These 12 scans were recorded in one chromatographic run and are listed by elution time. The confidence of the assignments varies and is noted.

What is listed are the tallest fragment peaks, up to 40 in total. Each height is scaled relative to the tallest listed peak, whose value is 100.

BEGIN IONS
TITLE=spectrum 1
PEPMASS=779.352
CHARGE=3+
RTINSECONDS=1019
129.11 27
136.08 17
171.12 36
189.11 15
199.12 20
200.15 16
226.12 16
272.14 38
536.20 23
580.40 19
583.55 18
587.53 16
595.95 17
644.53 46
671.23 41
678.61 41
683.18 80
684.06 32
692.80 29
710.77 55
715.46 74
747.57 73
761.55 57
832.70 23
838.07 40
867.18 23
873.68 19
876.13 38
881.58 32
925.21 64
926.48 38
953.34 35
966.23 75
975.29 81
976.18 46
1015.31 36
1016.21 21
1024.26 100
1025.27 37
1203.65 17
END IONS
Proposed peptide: STTPTSSPFRATSTS(+79.97)PNSQSSK
Assignment confidence: 65%
Alternatives: STTPTSSPFRATS(+79.97)TSPNSQSSK (prob. 10%); STTPTSSPFRATST(+79.97)SPNSQSSK (prob. 5%)
The site of the modification is ambiguous.
Source protein: Protein PRRC2C (PRRC2C, Q9Y520)
Observed mass: 2335.034 Da
Annotated peaks (best match): y5 536.20, y7 747.57, y9 1015.31, y11 1203.65, y15^2 838.07, y16^2 881.58, y17^2 925.21, y19^2 1024.26, y19^3 683.18, b2 189.11, y1-H2O 129.11, y16-H3PO4^2 832.70, y17-H3PO4^2 876.13, y18-H3PO4^2 926.48, b2-H2O 171.12, b3-H2O 272.14, y18^2 or y19-H3PO4^2 975.29, y9 M+1 1016.21

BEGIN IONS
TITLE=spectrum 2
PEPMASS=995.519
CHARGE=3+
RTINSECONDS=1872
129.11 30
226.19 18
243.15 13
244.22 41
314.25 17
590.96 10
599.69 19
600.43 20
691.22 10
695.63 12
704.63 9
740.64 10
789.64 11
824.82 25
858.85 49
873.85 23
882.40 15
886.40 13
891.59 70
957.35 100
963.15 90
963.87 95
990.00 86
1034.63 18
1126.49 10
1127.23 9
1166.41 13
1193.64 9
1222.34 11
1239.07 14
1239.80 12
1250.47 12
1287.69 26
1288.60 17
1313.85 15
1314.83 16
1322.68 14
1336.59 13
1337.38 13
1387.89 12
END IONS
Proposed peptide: QNAPPKGTDTQTPAVLS(+79.97)PSKTQATLKPK
Assignment confidence: 65%
Alternatives: QNAPPKGTDTQTPAVLSPS(+79.97)KTQATLKPK (prob. 10%)
The site of the modification is ambiguous.
Observed mass: 2983.535 Da
Annotated peaks (best match): y2 244.22, y8 886.40, y14^2 789.64, y16^2 873.85, y24^2 1287.69, b2 243.15, b3 314.25, b14^2 704.63, b24^2 1250.47, y1-H2O 129.11, y13-H3PO4^2 691.22, y14-H3PO4^2 740.64, y22-H3PO4^2 1126.49, b14-H2O^2 695.63, y2-H2O or b2-NH3 226.19, y16-H3PO4^2 or y15^2 824.82, y24^3 or y25-H3PO4^3 858.85, y25^3 or b9-H2O 891.59, y23^2 or y24-H3PO4^2 1239.07, y26-H3PO4^2 or b26-H3PO4^2 1322.68, b13 or y25^2 1336.59, parent-H3PO4^3 963.15

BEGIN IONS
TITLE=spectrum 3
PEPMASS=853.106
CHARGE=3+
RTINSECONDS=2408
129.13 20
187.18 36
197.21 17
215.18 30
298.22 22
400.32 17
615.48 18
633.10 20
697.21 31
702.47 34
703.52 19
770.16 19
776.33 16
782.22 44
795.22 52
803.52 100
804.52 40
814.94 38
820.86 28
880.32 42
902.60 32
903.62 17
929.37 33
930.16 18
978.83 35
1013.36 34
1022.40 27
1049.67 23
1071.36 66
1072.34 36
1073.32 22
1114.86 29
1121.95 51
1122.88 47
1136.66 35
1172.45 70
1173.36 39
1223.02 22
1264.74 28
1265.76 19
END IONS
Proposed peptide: LTTTGQVTS(+79.97)PVKGASFVTSTNPRK
Assignment confidence: 90%
Alternatives: LTTTGQVT(+79.97)SPVKGASFVTSTNPRK (prob. 5%)
The site of the modification is ambiguous.
Source protein: DNA ligase 3 (LIG3, P49916)
Observed mass: 2556.296 Da
Annotated peaks (best match): y3 400.32, y5 615.48, y6 702.47, y7 803.52, y8 902.60, y9 1049.67, y10 1136.66, y12 1264.74, y12^2 633.10, y13^2 697.21, y15^2 795.22, y17^2 929.37, y18^2 978.83, y20^2 1071.36, y21^2 1121.95, y22^2 1172.45, y23^2 1223.02, b2 215.18, y1-H2O 129.13, b2-H2O 197.21, b3-H2O 298.22, a2 187.18, y20-H3PO4^2 or b20^2 1022.40, parent-H3PO4^3 820.86, y6 M+1 703.52, y7 M+1 804.52, y8 M+1 903.62, y12 M+1 1265.76

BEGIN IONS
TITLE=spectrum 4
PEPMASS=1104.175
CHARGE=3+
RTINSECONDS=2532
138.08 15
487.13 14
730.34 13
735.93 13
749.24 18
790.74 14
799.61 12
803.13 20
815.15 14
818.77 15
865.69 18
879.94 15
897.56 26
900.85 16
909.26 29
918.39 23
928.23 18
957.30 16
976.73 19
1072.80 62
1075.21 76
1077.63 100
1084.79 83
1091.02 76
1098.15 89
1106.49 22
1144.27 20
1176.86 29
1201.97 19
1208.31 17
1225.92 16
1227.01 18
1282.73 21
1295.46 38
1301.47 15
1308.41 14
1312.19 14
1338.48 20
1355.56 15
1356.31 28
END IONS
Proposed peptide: unidentified
Observed mass: 3309.503 Da

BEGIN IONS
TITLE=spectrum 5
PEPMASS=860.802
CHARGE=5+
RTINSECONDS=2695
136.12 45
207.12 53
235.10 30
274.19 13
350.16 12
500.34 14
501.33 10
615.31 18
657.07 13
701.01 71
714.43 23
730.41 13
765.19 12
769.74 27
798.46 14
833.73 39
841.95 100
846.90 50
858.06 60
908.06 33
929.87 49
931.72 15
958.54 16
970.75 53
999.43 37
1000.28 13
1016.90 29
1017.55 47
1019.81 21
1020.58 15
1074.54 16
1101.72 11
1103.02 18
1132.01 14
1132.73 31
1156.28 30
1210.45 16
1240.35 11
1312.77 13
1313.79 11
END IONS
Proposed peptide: AYADYSYASSYHQYGGAYNRVPSATNQPEKEVTEPEVR as its M+2 isotope
Assignment confidence: 85%
Alternatives: -
Source protein: Homeobox protein DLX-5 (DLX5, P56178)
Observed mass: 4298.974 Da (M+2 peak)
Annotated peaks: y2 274.19, y4 500.34, y6 730.41, y8 958.54, y11 1312.77, y11^2 657.07, y27^3 1019.81, y29^3 1103.02, b2 235.10, a2 207.12, y23^3 or b23^3 858.06, immonium Y 136.12, y11 M+1 1313.79

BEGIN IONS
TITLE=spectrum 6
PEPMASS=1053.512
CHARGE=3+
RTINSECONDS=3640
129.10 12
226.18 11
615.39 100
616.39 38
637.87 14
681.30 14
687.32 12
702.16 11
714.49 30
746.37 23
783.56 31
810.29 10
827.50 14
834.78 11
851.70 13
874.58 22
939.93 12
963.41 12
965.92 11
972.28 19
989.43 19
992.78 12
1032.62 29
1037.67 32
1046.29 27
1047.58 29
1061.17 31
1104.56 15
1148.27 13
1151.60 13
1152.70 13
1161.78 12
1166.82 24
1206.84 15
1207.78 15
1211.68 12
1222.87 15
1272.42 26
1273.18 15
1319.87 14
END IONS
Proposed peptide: M(+15.99)RLTEVQDDKEEEEEENPLLVPLEEK as its M+1 isotope
Assignment confidence: 98%
Alternatives: -
Source protein: pre-rRNA 2'-O-ribose RNA methyltransferase FTSJ3 (FTSJ3, Q8IY81)
Observed mass: 3157.514 Da (M+1 peak)
Annotated peaks: y5 615.39, y6 714.49, y7 827.50, y9 1037.67, y10 1151.60, y14^2 834.78, y16^2 963.41, y20^2 1206.84, b7 874.58, b8 989.43, b9 1104.56, b11^2 681.30, b13^2 810.29, b17^2 1061.17, b20^2 1222.87, b21^2 1272.42, y1-H2O 129.10, parent-H2O^3 1047.58, y5 M+1 616.39

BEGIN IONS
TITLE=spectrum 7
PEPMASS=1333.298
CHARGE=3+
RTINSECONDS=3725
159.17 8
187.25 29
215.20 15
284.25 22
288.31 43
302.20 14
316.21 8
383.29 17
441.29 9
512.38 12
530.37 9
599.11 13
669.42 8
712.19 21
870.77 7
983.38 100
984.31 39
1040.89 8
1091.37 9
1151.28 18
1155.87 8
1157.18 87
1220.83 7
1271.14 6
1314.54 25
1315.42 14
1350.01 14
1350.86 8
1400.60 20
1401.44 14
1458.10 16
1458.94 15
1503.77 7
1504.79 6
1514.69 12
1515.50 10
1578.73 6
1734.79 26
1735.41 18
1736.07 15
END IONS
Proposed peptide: TLSVEPSQQLDTASTEETDPETSQPEPN(+0.98)RPSELDLR
Assignment confidence: 70%
Alternatives: TLSVEPSQQLDTASTEETDPETSQ(+0.98)PEPNRPSELDLR (prob. 20%)
The site of the modification is ambiguous.
Source protein: Gem-associated protein 5 (GEMIN5, Q8TEQ6)
Observed mass: 3996.872 Da
Annotated peaks (best match): y2 288.31, y17^2 983.38, y18^2 1040.89, y19^2 1091.37, y20^2 1155.87, y21^2 1220.83, y22^2 1271.14, y23^2 1314.54, y24^2 1350.01, y25^2 1400.60, y26^2 1458.10, y27^2 1514.69, y28^2 1578.73, y31^2 1734.79, y31^3 1157.18, b2 215.20, b3 302.20, b5 530.37, b3-H2O 284.25, b4-H2O 383.29, b5-H2O 512.38, a2 187.25, y31-H2O^3 or y31-NH3^3 1151.28

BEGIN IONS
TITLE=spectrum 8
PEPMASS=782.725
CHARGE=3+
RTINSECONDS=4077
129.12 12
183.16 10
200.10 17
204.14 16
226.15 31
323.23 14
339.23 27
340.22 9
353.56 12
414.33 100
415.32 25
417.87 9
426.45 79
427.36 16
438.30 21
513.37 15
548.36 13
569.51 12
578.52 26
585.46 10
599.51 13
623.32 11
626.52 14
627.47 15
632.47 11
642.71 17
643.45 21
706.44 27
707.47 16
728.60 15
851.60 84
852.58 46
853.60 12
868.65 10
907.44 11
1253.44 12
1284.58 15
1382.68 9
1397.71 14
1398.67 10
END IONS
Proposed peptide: AQVKATNES(+79.97)EDEIPQLVPIGK
Assignment confidence: 75%
Alternatives: AQVKAT(+79.97)NESEDEIPQLVPIGK (prob. 15%)
The site of the modification is ambiguous.
Source protein: Ribosomal L1 domain-containing protein 1 (RSL1D1, O76021)
Observed mass: 2345.153 Da
Annotated peaks (best match): y2 204.14, y4 414.33, y5 513.37, y6 626.52, y8 851.60, y8^2 426.45, b2 200.10, b6 599.51, b11 1253.44, b11^2 627.47, b12 1382.68, y1-H2O 129.12, b2-NH3 183.16, b11-H3PO4^2 578.52, b12-H3PO4 1284.58, b12-H3PO4^2 642.71, b13-H3PO4 1397.71, b16-H3PO4^2 868.65, y4 M+1 415.32, y8 M+1 852.58, b13-H3PO4 M+1 1398.67

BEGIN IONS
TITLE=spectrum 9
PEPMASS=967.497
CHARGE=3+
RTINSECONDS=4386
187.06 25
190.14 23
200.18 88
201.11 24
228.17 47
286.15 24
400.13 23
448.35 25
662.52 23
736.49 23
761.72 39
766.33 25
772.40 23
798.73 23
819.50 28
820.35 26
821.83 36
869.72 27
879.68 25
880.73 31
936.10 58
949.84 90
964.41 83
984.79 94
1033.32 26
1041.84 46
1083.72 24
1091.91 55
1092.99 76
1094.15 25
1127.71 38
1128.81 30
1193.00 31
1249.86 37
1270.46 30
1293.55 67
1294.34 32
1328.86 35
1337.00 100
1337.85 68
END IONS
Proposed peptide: NLSSDEATNPISRVLNGNQQVVDTSLK as its M+1 isotope
Assignment confidence: 85%
Alternatives: -
Source protein: FMR1-interacting protein NUFIP2 (NUFIP2, Q7Z417)
Observed mass: 2899.469 Da (M+1 peak)
Annotated peaks: y4 448.35, y6 662.52, y7 761.72, y16^2 879.68, y17^2 936.10, y18^2 984.79, y19^2 1041.84, y20^2 1091.91, y21^2 1127.71, y23^2 1249.86, y24^2 1293.55, y25^2 1337.00, b2 228.17, a2 200.18

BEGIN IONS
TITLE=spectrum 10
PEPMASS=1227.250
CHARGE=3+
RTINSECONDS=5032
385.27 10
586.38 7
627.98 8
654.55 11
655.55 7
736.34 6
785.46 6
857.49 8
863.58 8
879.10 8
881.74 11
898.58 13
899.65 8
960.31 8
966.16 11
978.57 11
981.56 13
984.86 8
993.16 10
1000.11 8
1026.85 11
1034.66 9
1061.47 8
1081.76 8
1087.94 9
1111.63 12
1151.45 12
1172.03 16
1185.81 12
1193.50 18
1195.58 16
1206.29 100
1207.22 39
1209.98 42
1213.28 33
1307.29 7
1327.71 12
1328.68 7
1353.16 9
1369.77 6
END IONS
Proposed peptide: SM(+15.99)DFEEAERSEPTQALELTEDDIKEDGIVPLR as its M+1 isotope
Assignment confidence: 90%
Alternatives: -
Source protein: Thioredoxin-like protein 1 (TXNL1, O43396)
Observed mass: 3678.728 Da (M+1 peak)
Annotated peaks: y3 385.27, y6 654.55, y8 898.58, y9 1026.85, y11^2 627.98, y12 1369.77, b9 1111.63, b11 1327.71, b21^2 1213.28, y8-NH3 881.74, y8 M+1 899.65, b11 M+1 1328.68

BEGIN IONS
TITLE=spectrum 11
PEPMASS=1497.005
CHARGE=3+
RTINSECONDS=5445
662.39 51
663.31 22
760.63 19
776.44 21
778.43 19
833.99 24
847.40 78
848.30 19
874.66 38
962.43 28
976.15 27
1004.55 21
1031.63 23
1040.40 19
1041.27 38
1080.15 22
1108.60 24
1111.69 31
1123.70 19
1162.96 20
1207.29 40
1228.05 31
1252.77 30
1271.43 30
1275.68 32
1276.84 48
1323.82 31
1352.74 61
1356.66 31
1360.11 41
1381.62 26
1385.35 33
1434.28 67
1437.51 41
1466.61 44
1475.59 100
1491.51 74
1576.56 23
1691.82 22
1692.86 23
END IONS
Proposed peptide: FAESTEISELSHNFVM(+15.99)VNLEDEEEPKDEDFSPDGGYIPR as its M+1 isotope
Assignment confidence: 85%
Alternatives: -
Source protein: Thioredoxin domain-containing protein 12 (TXNDC12, O95881)
Observed mass: 4487.993 Da (M+1 peak)
Annotated peaks: y6 662.39, y8 874.66, y10 1108.60, y12 1352.74, y17^2 976.15, y20^2 1162.96, b7 778.43, b15 1691.82, b7-H2O or y7-NH3 760.63, y18^2 or b27-H2O^3 1040.40, y6 M+1 663.31

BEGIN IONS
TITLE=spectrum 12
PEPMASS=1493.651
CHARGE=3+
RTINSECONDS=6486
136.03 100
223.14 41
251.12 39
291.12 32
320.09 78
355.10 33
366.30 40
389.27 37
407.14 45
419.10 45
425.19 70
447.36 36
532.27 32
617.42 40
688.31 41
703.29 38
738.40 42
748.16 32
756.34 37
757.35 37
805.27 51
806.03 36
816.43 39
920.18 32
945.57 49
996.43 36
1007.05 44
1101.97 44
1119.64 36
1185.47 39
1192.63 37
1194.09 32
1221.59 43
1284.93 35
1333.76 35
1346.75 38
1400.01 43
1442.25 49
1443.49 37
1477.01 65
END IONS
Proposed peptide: SSYSYDAPSDFINFSSLDDEGDTQNIDSWFEEKANLENK as its M+1 isotope
Assignment confidence: 85%
Alternatives: -
Source protein: Targeting protein for Xklp2 (TPX2, Q9ULW0)
Observed mass: 4477.931 Da (M+1 peak)
Annotated peaks: y5 617.42, y6 688.31, y7 816.43, y8 945.57, y10 1221.59, y19^2 1119.64, b4 425.19, b6 703.29, b4-H2O 407.14, b7-H2O 756.34, immonium Y 136.03

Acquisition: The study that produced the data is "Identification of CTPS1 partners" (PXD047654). Taxon: Homo sapiens. Sample details: strain: HEK293T; material: cells; extract: GFP-Trap immunoprecipitate, on-bead tryptic digest. The protease used was trypsin. Measured on Orbitrap Fusion (HCD). Expect fragment mass errors of up to 0.5 m/z.